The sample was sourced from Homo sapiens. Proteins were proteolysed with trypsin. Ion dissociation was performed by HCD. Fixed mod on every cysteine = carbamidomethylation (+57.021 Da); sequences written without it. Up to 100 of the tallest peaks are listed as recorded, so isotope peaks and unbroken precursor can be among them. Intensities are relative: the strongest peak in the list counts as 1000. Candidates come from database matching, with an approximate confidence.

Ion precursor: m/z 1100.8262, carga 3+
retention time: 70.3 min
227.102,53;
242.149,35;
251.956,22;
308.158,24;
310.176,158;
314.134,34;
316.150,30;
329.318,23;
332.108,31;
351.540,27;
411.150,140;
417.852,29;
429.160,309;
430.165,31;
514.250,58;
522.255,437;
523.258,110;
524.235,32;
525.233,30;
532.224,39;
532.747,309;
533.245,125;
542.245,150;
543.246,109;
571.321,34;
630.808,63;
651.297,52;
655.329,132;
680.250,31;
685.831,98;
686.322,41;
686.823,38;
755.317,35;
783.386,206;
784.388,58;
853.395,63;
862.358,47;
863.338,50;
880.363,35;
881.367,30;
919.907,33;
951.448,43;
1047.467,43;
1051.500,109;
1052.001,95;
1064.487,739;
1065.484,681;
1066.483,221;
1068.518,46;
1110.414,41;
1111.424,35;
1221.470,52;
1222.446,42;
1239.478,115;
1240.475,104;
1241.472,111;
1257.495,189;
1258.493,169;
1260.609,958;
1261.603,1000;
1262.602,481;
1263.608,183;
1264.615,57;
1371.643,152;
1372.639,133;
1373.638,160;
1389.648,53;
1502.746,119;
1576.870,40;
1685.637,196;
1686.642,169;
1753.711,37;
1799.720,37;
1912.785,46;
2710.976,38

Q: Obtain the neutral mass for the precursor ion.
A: Applying (m/z − 1.00728) × 3 yields 3299.457 Da.

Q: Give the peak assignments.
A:
- 227.102: internal PE
- 310.176: y2
- 314.134: internal PES
- 316.150: b3
- 332.108: internal DDT
- 429.160: internal PESD
- 430.165: internal PESD M+1
- 522.255: y4
- 523.258: y4 M+1
- 524.235: y9-17(2+)
- 532.224: b5
- 532.747: y9(2+)
- 533.245: y9(2+) M+1
- 542.245: internal PESDI
- 543.246: internal PESDI M+1
- 630.808: y11(2+)
- 651.297: y5
- 655.329: internal PESDIL
- 686.322: y12-18(2+)
- 686.823: y12-18(2+) M+1
- 853.395: y7
- 862.358: b8-18
- 863.338: b8-17
- 880.363: b8
- 881.367: b8 M+1
- 1047.467: y9-17
- 1064.487: y9
- 1065.484: y9 M+1
- 1066.483: y9 M+2
- 1110.414: b10
- 1111.424: b10 M+1
- 1239.478: b11-18
- 1240.475: b11-18 M+1
- 1241.472: b11-18 M+2
- 1257.495: b11
- 1258.493: b11 M+1
- 1260.609: y11
- 1261.603: y11 M+1
- 1262.602: y11 M+2
- 1263.608: y11 M+3
- 1371.643: y12-18
- 1372.639: y12-18 M+1
- 1373.638: y12-18 M+2
- 1389.648: y12
- 1502.746: y13
- 1685.637: b15
- 1686.642: b15 M+1

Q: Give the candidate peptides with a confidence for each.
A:
#1 SIDDTSNFDDFPESDILQ(+0.98)PVPNTTEPDYK, high, 98%

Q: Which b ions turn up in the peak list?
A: b3, b5, b8, b10, b11 and b15.